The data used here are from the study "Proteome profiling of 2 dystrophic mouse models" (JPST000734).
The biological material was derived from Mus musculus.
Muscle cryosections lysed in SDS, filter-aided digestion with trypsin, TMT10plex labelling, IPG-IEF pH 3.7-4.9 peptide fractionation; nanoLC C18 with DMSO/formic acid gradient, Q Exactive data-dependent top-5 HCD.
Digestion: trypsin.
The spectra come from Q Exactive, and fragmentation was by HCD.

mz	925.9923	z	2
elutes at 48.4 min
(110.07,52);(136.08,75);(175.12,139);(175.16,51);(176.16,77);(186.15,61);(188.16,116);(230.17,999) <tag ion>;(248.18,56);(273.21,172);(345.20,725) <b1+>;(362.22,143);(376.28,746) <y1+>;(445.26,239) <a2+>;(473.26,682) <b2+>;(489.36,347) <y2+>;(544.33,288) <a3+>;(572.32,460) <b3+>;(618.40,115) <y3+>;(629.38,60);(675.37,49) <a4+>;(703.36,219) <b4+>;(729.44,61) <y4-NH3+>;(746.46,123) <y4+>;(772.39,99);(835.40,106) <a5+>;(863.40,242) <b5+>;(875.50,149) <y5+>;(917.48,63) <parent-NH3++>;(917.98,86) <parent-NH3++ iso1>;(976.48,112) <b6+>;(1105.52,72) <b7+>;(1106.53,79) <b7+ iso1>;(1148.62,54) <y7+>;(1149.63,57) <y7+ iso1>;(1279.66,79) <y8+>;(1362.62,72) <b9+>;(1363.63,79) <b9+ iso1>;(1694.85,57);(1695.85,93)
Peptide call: (tmt)-DQVMC(cam)IEQEIK(tmt)
Confidence: 99%
Lower-ranked matches: none
Chemical formula: C73[13C]8H137N17[15N]2O25S2
Explained intensity: 83%
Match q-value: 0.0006
From protein: Signal transducer and activator of transcription 1 (Stat1, P42225)